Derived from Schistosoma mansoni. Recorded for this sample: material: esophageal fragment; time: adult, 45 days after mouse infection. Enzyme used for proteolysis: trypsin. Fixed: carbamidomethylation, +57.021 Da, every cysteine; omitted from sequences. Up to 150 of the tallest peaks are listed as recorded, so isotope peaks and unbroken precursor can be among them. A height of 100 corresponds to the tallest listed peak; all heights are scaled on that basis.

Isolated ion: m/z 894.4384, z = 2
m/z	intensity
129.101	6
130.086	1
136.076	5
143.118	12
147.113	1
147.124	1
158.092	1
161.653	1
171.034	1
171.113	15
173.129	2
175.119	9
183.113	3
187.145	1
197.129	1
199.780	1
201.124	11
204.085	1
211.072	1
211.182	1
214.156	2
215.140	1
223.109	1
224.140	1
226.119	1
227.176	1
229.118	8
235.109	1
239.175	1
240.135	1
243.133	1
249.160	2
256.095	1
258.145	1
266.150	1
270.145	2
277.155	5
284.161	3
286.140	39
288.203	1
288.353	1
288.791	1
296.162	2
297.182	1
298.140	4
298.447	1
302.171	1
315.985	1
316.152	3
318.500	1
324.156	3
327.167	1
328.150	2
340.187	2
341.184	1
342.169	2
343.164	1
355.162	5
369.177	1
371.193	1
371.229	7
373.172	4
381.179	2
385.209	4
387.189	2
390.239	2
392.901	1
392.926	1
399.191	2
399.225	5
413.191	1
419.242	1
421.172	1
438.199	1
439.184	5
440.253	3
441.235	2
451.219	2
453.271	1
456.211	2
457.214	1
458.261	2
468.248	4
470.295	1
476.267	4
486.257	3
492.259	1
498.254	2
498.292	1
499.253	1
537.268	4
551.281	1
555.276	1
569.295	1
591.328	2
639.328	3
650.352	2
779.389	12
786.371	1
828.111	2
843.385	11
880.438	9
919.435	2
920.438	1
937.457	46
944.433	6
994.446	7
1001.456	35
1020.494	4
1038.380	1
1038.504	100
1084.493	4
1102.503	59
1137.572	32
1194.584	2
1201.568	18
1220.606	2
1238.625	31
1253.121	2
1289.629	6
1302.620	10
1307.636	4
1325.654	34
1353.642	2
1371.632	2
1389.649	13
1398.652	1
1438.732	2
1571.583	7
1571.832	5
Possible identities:
1. GLDLSTVTGTGM(+15.99)YGMIR, fairly high, 95%
Modifications: oxidation on M12
Formula: C75H126N20O26S2
Error: +1.6 ppm
Explained intensity: 75%
Backbone bonds with an ion: 15 of 16
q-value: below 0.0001
Identified fragments: 136.08 [Y immonium], 143.12 [a2], 158.09 [y1-NH3], 171.11 [b2], 175.12 [y1], 258.15 [a3], 284.16 [int LST-H2O], 286.14 [b3], 288.20 [y2], 298.14 [int DLS-H2O], 302.17 [int LST], 316.15 [int DLS], 371.23 [a4], 399.23 [b4], 419.24 [y3], 458.26 [a5], 468.25 [b5-H2O], 476.27 [y4], 486.26 [b5], 569.30 [b6-H2O], 639.33 [y5], 779.39 [y7-CH4SO], 786.37 [y6], 843.39 [y7], 880.44 [y8-CH4SO], 937.46 [y9-CH4SO], 944.43 [y8], 1001.46 [y9], 1038.50 [y10-CH4SO], 1084.49 [y10-H2O], 1102.50 [y10], 1137.57 [y11-CH4SO], 1201.57 [y11], 1238.63 [y12-CH4SO], 1302.62 [y12], 1325.65 [y13-CH4SO], 1371.63 [y13-H2O], 1389.65 [y13], 1438.73 [y14-CH4SO]